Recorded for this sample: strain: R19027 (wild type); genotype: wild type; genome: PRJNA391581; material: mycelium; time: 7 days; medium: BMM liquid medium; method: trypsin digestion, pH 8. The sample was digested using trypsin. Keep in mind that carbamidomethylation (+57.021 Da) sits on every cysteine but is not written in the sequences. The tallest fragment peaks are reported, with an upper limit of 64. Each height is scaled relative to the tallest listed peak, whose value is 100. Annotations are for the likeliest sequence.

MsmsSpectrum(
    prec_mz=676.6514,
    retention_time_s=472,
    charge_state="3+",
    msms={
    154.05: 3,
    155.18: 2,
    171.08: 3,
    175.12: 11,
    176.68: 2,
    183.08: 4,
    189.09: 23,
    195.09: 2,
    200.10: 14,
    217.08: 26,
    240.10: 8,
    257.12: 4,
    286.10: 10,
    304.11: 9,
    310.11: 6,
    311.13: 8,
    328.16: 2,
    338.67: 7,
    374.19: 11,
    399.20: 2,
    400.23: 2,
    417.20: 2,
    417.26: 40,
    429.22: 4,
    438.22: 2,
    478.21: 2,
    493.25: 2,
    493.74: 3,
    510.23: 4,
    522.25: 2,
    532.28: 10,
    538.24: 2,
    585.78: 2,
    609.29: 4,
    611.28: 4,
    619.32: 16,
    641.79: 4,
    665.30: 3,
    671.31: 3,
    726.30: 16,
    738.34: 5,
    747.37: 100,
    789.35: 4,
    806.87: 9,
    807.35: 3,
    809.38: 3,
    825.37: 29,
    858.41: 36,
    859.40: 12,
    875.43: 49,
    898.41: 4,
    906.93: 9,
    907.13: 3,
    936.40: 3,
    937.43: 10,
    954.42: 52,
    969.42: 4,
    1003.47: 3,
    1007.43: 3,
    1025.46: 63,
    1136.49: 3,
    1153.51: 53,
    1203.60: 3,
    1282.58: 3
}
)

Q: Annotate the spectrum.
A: 747.37 (y(8)), 1025.46 (b(10)), 1153.51 (b(11)), 954.42 (b(9)), 875.43 (y(9)), 417.26 (y(4)), 858.41 (y(9)-NH3), 825.37 (b(8)), 217.08 (b(2)), 189.09 (a(2)), 619.32 (y(6)), 726.30 (b(7)), 200.10 (int. AQ), 175.12 (y(1)), 374.19 (y(8)²⁺), 532.28 (y(5)), 286.10 (b(3)-H2O), 304.11 (b(3)), 338.67 (y(7)²⁺), 310.11 (int. GHD), 611.28 (b(6)), 257.12 (int. QQ), 429.22 (y(9)-H2O²⁺), 493.74 (y(10)-NH3²⁺), 1136.49 (b(11)-NH3), 1007.43 (b(10)-H2O), 936.40 (b(9)-H2O), 807.35 (b(8)-H2O), 417.20 (b(4)), 438.22 (y(9)²⁺), 399.20 (int. AQQA), 493.25 (y(10)-H2O²⁺), 400.23 (y(4)-NH3), 195.09 (int. GH), 328.16 (int. AQQ)

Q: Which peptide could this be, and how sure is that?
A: SESLGHDVEAQQAGSDGGKR
Match confidence: confident
Also possible: n/a

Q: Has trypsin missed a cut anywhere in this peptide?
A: Missed after K19; count 1.

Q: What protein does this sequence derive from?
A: Uncharacterized protein (SMACR_08461, A0A8S8ZEN4), residues 627 to 646.